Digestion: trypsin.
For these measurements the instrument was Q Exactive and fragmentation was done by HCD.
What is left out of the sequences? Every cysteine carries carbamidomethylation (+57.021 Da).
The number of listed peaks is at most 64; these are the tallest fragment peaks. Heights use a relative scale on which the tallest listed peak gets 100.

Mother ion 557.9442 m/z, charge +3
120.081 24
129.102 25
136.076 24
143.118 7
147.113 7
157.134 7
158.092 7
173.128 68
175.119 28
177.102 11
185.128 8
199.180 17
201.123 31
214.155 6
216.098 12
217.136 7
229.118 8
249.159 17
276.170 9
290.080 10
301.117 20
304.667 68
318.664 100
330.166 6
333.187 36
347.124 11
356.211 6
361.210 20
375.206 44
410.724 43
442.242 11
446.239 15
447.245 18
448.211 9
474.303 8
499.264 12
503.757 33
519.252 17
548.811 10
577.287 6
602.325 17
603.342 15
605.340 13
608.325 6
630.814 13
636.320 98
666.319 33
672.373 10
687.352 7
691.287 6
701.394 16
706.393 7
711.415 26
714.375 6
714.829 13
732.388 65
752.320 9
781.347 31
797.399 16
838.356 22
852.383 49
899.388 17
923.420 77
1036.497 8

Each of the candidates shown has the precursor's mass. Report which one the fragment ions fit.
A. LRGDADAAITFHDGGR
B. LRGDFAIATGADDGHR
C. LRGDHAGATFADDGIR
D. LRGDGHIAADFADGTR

Answer D: LRGDGHIAADFADGTR.

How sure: high, 99%
Peak labels:
175.119 y1+
333.187 y3+
448.211 y4+
519.252 y5+
666.319 y6+
781.347 y7+
852.383 y8+
923.420 y9+
1036.497 y10+
442.242 b4+
499.264 b5+
636.320 b6+
318.664 b6++
375.206 b7++
410.724 b8++
446.239 b9++
503.757 b10++
577.287 b11++
158.092 y1-NH3+
216.098 y4-NH3++
608.325 a6+
157.134 internal-IA-CO
185.128 internal-IA
120.081 immonium F